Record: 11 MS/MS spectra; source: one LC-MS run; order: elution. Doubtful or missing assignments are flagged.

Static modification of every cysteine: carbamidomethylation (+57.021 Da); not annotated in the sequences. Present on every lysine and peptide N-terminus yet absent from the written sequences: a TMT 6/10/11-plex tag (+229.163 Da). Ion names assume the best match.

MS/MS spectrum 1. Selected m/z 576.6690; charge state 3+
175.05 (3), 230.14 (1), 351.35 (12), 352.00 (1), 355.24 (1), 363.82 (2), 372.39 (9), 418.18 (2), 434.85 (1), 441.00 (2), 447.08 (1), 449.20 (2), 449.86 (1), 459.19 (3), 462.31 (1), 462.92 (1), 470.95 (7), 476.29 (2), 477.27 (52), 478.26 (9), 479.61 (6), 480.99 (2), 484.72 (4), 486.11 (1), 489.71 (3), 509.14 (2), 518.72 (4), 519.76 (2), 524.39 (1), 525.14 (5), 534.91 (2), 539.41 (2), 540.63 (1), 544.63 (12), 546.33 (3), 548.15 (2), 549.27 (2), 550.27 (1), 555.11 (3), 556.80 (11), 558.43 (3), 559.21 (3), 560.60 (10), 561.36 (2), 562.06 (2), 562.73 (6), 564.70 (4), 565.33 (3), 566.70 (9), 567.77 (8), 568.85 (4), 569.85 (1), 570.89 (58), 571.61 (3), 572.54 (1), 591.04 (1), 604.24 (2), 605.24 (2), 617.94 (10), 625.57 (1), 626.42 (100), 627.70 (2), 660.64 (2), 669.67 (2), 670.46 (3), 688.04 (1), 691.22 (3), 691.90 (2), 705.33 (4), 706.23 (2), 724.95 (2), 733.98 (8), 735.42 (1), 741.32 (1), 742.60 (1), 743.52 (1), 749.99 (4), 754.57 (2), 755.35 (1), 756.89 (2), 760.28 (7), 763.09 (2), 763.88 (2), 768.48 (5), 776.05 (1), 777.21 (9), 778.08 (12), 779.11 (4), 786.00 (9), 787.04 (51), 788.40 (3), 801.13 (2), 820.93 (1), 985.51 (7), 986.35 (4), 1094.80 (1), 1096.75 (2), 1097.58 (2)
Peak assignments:
  175.05 y1
  477.27 y5
  760.28 y8
  985.51 y11
  571.61 y12++
  626.42 b8++
  733.98 b11++
  777.21 b12++
  459.19 y5-H2O
  570.89 parent-H2O+++
  478.26 y5 iso1
  986.35 y11 iso1
Ranking:
1. KRPGAPADSAGSR (confidence 0.95)
Mass error: +0.4 ppm | Backbone bonds with an ion: 6 of 12 | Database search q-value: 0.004 | From protein: Dynein light intermediate chain (PAPYR_3494, A0ABQ8UMP4) | Protein positions: 16-28

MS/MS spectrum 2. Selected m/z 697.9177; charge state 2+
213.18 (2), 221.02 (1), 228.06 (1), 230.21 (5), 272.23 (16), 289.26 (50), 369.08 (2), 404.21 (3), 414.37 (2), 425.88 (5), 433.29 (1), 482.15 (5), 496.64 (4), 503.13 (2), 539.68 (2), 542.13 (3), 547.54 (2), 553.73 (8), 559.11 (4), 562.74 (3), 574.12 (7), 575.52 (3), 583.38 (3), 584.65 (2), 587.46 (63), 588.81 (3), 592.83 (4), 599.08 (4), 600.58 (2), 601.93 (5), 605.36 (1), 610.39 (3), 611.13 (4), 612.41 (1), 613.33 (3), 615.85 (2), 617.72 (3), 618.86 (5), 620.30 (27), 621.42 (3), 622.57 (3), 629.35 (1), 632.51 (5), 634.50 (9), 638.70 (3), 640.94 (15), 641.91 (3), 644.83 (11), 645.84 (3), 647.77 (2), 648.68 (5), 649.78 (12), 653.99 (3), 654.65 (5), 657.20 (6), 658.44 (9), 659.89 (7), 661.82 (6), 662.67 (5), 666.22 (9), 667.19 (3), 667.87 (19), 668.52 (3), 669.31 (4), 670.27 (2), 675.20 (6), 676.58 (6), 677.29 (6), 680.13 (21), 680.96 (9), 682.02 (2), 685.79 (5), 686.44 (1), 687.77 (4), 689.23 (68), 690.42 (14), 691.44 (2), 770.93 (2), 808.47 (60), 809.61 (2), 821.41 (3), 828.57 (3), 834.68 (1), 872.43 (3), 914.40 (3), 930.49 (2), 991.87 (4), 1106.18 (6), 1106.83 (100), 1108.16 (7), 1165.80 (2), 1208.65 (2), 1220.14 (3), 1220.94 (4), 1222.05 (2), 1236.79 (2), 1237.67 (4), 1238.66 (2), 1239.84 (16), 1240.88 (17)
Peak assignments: -
Ranking: unknown

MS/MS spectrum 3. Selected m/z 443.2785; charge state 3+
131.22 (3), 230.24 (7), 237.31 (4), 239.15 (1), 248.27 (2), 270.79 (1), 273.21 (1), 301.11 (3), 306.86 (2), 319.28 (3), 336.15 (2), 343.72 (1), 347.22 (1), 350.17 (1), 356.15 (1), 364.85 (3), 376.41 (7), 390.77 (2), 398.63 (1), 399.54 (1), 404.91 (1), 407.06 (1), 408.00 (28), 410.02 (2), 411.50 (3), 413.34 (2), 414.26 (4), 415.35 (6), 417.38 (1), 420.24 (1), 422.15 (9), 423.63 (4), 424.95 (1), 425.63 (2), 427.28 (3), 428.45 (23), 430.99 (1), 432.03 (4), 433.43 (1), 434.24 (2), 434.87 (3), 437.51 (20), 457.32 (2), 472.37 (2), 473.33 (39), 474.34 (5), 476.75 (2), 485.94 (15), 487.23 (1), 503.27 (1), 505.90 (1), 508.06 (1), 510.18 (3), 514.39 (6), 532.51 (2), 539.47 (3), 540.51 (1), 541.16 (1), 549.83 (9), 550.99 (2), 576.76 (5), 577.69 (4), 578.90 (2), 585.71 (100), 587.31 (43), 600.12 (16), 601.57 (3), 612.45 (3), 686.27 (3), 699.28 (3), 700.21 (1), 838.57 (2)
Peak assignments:
  376.41 y1
  473.33 y2
  364.85 y4++
  422.15 y5++
  514.39 y7++
  301.11 b1
  415.35 b2
  600.12 b4
  699.28 b5
  428.45 b6++
  612.45 y3-NH3
  437.51 parent-H2O+++
  474.34 y2 iso1
  700.21 b5 iso1
Ranking:
1. ANANVRPK (confidence 0.95)
Mass error: -0.1 ppm | Backbone bonds with an ion: 7 of 7 | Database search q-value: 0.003 | From protein: DUF214 family protein (PAPYR_256, A0ABQ8UV89) | Protein positions: 22-29

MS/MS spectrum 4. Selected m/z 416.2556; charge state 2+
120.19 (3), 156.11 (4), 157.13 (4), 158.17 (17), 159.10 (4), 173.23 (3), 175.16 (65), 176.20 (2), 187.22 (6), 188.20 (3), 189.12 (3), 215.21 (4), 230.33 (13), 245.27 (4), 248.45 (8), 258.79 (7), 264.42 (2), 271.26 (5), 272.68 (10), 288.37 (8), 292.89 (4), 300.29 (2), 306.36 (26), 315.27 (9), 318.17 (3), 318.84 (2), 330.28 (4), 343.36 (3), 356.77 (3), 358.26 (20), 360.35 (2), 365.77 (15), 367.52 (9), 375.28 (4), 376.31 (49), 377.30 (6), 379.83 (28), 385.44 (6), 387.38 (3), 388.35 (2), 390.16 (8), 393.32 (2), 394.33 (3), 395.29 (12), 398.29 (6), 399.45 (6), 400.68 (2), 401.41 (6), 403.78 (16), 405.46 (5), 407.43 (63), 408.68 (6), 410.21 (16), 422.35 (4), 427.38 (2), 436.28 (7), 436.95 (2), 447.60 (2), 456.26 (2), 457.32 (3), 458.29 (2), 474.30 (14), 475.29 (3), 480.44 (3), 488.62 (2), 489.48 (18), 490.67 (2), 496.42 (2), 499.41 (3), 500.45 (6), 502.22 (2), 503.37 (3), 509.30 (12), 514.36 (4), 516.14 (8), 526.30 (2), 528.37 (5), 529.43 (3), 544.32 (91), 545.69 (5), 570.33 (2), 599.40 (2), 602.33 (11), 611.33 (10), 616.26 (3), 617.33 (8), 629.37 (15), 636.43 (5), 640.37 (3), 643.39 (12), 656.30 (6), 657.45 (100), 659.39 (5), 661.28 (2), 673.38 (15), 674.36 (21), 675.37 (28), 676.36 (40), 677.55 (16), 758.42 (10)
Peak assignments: -
Ranking: unassigned

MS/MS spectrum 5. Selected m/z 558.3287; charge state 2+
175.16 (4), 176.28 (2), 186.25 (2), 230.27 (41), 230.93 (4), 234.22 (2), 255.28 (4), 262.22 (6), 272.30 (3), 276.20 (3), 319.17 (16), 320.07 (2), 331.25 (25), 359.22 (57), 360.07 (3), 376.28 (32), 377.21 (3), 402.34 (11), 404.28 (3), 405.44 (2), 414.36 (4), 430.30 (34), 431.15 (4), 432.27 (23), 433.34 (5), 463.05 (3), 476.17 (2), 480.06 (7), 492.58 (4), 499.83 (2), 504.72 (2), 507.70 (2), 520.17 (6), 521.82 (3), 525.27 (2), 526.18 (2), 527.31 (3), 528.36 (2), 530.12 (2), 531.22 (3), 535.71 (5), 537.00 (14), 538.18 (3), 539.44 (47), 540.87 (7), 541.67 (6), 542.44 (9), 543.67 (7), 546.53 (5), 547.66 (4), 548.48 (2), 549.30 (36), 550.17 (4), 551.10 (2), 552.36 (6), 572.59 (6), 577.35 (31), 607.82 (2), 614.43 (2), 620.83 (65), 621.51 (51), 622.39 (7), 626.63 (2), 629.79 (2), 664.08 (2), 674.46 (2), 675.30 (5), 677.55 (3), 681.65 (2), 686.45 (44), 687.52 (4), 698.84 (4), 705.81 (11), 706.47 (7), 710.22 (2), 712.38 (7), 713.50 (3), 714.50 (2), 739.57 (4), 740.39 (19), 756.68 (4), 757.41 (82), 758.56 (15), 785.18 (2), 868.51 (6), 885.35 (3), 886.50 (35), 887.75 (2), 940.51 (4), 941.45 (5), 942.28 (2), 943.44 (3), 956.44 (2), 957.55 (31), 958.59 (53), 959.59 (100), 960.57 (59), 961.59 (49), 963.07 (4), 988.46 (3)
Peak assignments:
  175.16 y1
  686.45 y6
  757.41 y7
  359.22 b1
  430.30 b2
  740.39 y7-NH3
  525.27 b3-H2O
  402.34 a2
  331.25 y2 or a1
  549.30 parent-H2O++
  360.07 b1 iso1
  431.15 b2 iso1
  687.52 y6 iso1
  758.56 y7 iso1
Ranking:
1. EAIQGGRR (confidence 0.30)

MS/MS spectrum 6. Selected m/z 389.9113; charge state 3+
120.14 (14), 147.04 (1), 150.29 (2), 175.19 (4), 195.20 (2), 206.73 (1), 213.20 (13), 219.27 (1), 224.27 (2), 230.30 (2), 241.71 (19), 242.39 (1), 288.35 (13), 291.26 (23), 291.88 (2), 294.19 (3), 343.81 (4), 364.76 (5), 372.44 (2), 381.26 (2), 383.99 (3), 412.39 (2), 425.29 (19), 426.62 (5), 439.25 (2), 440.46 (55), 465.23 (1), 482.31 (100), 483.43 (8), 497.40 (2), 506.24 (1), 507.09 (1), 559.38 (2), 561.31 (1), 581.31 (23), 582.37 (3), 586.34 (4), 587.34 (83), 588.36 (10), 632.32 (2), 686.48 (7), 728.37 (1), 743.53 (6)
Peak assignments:
  175.19 y1
  288.35 y2
  425.29 y3
  213.20 y3++
  482.31 y4
  241.71 y4++
  581.31 y5
  291.26 y5++
  587.34 b3
  686.48 b4
  343.81 b4++
  743.53 b5
  372.44 b5++
  440.46 b6++
  497.40 b7++
  383.99 parent-H2O+++
  120.14 F immonium
  483.43 y4 iso1
  582.37 y5 iso1
  588.36 b3 iso1
Ranking:
1. FPLVGHLR (confidence 0.45)
2. FPLGVHLR (confidence 0.15)
Two adjacent residues could be the other way round.

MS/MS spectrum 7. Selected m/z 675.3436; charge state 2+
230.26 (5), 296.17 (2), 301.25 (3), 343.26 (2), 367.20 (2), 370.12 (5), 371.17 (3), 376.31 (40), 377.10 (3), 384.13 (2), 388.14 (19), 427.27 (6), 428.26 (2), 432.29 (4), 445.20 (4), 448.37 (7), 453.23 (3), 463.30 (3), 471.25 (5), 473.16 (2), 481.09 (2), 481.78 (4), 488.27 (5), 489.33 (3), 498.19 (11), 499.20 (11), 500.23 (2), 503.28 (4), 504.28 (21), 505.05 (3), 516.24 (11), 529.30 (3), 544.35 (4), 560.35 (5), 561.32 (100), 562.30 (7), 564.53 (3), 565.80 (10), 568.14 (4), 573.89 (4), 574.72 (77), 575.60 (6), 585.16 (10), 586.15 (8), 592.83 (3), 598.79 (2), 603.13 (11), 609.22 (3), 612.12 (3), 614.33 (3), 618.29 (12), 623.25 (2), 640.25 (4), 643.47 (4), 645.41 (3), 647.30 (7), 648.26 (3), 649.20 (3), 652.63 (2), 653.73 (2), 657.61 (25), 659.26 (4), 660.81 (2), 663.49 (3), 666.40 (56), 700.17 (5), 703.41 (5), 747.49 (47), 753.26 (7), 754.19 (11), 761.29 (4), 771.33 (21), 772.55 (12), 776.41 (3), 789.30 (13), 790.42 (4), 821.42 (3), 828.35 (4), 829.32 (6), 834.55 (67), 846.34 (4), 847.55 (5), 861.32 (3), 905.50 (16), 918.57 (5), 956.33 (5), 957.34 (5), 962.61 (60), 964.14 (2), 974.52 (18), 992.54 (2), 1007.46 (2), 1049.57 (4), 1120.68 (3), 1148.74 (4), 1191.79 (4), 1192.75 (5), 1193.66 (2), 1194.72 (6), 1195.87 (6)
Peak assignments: -
Ranking: unknown

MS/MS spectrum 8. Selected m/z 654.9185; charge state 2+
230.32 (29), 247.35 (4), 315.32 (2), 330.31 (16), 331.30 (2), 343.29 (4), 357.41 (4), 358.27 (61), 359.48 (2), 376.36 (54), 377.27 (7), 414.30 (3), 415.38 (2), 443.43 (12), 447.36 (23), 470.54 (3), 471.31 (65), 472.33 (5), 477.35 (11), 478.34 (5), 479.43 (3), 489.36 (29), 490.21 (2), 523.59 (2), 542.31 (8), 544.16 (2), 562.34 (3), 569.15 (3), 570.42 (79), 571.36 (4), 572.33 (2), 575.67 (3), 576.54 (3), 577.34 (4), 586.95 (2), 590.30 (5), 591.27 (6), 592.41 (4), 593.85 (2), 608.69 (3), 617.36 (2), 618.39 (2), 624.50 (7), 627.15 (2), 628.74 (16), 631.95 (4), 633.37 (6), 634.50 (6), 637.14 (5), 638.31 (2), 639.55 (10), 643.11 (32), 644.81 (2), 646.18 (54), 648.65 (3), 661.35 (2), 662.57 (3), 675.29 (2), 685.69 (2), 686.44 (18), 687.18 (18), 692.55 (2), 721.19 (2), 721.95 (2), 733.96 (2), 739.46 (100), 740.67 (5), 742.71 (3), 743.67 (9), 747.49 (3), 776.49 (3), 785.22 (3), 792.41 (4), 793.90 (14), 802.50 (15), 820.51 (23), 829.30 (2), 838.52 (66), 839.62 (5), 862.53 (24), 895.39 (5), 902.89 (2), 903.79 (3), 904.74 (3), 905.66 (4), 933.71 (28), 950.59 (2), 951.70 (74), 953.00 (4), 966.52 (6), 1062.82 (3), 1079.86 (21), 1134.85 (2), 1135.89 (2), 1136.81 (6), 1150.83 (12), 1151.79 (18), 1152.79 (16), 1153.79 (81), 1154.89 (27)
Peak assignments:
  376.36 y1
  489.36 y2
  739.46 y4
  838.52 y5
  951.70 y6
  358.27 b1
  471.31 b2
  570.42 b3
  820.51 b5
  634.50 y3-H2O
  802.50 b5-H2O
  330.31 a1
  443.43 a2
  542.31 a3
  933.71 b6 or y6-H2O
  646.18 parent-H2O++
  377.27 y1 iso1
  490.21 y2 iso1
  571.36 b3 iso1
  839.62 y5 iso1
Ranking:
1. QLVSYLK (confidence 0.55)

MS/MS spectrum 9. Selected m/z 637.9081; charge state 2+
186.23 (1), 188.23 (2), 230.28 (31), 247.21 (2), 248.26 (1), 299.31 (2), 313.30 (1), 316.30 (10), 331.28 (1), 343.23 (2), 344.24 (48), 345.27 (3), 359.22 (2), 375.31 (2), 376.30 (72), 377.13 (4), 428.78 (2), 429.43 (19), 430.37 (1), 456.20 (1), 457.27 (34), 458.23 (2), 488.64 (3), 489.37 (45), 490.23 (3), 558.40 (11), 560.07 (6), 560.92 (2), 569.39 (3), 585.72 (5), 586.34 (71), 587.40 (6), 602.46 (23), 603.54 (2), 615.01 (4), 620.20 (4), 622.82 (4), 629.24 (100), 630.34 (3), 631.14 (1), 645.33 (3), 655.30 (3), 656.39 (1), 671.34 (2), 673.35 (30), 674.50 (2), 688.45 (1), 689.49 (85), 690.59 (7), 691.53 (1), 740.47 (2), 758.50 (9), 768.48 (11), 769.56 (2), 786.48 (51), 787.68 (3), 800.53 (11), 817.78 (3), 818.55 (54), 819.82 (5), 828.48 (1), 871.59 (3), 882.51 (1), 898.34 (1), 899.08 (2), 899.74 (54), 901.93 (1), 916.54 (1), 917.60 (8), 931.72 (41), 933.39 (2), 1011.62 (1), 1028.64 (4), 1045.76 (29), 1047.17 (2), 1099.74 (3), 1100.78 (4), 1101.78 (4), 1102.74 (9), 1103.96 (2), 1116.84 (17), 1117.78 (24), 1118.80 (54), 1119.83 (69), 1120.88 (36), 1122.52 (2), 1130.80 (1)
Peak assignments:
  376.30 y1
  489.37 y2
  602.46 y3
  689.49 y4
  818.55 y5
  931.72 y6
  344.24 b1
  457.27 b2
  586.34 b3
  673.35 b4
  786.48 b5
  359.22 y1-NH3
  800.53 y5-H2O
  569.39 b3-NH3
  655.30 b4-H2O
  768.48 b5-H2O
  316.30 a1
  429.43 a2
  558.40 a3
  758.50 a5
  871.59 a6
  629.24 parent-H2O++
  377.13 y1 iso1
  458.23 b2 iso1
  490.23 y2 iso1
  587.40 b3 iso1
  603.54 y3 iso1
  674.50 b4 iso1
  690.59 y4 iso1
  769.56 b5-H2O iso1
  787.68 b5 iso1
Ranking:
1. NLESLIK (confidence 0.95)
Mass error: +0.4 ppm | Backbone bonds with an ion: 6 of 6 | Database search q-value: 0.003 | From protein: Cobalamin synthesis protein P47K (PAPYR_6463, A0ABQ8UME8) | Protein positions: 628-634

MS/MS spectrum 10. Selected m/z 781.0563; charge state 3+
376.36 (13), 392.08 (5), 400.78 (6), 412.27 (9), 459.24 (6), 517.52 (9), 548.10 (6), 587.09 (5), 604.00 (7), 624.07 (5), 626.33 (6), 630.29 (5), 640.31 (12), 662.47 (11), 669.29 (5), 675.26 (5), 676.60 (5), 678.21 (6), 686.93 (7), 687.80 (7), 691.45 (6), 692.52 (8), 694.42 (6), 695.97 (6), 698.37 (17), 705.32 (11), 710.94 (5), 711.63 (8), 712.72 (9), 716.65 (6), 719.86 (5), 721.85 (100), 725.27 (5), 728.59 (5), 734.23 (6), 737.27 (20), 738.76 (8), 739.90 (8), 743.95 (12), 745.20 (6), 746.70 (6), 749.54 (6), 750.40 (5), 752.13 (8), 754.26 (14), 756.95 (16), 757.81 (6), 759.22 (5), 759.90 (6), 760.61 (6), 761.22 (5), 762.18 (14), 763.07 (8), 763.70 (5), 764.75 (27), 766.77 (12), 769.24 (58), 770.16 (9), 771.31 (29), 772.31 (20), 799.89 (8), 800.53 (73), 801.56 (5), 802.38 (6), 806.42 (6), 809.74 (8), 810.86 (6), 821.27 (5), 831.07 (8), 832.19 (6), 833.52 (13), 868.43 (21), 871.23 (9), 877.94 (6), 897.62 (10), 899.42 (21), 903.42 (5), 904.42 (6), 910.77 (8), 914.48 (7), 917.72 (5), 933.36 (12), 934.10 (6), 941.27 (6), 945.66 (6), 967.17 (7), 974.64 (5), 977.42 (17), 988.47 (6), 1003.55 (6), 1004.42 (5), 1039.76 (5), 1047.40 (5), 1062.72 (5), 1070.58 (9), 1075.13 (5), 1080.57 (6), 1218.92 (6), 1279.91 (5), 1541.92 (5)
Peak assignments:
  517.52 y5
  800.53 y8
  899.42 y9
  737.27 y14++
  705.32 b4
  868.43 b5
  1080.57 b7
  640.31 b9++
  721.85 b10++
  771.31 b11++
  801.56 y8 iso1
Ranking:
1. ICAMYPDAQYVPVSAAAER (confidence 0.90)
Mass error: +1.1 ppm | Backbone bonds with an ion: 7 of 18 | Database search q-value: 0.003 | From protein: 45.2 kDa GTP-binding protein (PAPYR_7652, A0ABQ8UHV3) | Protein positions: 264-282

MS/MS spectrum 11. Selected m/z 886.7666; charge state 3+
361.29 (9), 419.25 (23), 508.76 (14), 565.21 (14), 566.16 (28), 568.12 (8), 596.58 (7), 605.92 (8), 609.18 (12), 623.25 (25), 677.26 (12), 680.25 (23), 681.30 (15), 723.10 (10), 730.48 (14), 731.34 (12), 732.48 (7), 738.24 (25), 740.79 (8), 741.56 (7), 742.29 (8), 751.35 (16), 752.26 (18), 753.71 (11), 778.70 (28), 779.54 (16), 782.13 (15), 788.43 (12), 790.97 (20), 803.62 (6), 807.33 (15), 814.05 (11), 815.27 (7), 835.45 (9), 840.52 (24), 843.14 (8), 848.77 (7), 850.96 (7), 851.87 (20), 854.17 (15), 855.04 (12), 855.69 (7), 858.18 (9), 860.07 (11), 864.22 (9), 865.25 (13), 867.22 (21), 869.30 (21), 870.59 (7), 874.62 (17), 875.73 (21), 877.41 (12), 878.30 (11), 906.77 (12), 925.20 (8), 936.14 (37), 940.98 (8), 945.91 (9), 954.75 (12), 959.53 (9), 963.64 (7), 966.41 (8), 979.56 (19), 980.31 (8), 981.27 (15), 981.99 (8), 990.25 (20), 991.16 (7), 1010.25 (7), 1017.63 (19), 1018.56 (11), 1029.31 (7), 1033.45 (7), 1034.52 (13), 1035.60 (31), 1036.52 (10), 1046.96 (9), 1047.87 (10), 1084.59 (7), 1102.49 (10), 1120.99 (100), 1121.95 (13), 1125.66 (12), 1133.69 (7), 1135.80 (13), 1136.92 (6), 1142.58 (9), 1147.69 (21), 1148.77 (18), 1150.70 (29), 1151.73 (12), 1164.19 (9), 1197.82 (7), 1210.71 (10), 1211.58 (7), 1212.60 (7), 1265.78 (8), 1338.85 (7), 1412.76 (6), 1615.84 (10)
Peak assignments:
  419.25 y3
  566.16 y4
  680.25 y5
  751.35 y6
  979.56 y8
  677.26 b4
  1034.52 b7
  1147.69 b8
  790.97 b12++
  840.52 b13++
  954.75 b15++
  990.25 b16++
  1120.99 b18++
  788.43 b5-NH3
  1148.77 b8 iso1
Ranking:
1. SMTQQQTLCSEGVDLANFPFR (confidence 0.99)
Mass error: -0.0 ppm | Backbone bonds with an ion: 9 of 20 | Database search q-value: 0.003 | From protein: Cilia- and flagella-associated protein 299 (PAPYR_331, A0ABQ8UVF4) | Protein positions: 83-103

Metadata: The sample under study is from Paratrimastix pyriformis. Recorded for this sample: material: cells; tmt channels: differential centrifugation subcellular fractions (LOPIT). Digestion enzyme: trypsin. Instrument: Orbitrap Fusion (fragmentation by CID). Fragment masses are of low resolution, good to about 0.5 m/z.